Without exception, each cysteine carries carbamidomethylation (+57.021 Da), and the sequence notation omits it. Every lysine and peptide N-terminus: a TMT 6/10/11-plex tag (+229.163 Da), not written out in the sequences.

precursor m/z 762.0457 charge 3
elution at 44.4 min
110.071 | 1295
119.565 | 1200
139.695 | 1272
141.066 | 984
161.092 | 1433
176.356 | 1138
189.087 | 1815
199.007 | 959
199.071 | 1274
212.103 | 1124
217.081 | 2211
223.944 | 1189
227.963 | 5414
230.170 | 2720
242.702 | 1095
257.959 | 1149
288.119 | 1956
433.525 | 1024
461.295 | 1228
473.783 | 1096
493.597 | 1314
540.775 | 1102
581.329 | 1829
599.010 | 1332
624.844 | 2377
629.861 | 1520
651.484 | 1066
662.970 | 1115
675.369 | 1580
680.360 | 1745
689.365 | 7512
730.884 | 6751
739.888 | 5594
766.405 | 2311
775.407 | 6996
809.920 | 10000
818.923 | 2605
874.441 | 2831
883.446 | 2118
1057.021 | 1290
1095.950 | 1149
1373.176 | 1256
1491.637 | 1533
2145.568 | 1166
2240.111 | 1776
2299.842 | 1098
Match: TKEEGGTSETASEAASEAA (secure)
PTMs: only the fixed ones | Calculated mass: 2283.1120 Da | Precursor mass error: +1.4 ppm | Share of listed intensity explained: 64% | Neutral mass: 2283.115 Da | Termini: one end was not made by the enzyme
Identified fragments:
ion	m/z
y2	161.092
int(TS)	189.087
int(SE-H2O)	199.071
int(SE)	217.081
cleaved tag	230.170
int(ASE)	288.119
b4^2	473.783
b7^2	581.329
b8^2	624.844
b9-H2O^2	680.360
b9^2	689.365
b10-H2O^2	730.884
b10^2	739.888
b11-H2O^2	766.405
b11^2	775.407
b12-H2O^2	809.920
b12^2	818.923
b13-H2O^2	874.441
b13^2	883.446

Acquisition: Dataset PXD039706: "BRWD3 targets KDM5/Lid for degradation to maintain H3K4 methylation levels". The biological source of the sample is Drosophila melanogaster. Experimental condition: material: embryos; time: 18-24 h after egg laying; extract: anti-HA immunoprecipitation; mixed conditions: BRWD3-HA IP and Oregon-R control IP, 3 replicates each. Proteins were proteolysed with trypsin. Mass spectrometer: Orbitrap Fusion. Fragmentation method: HCD.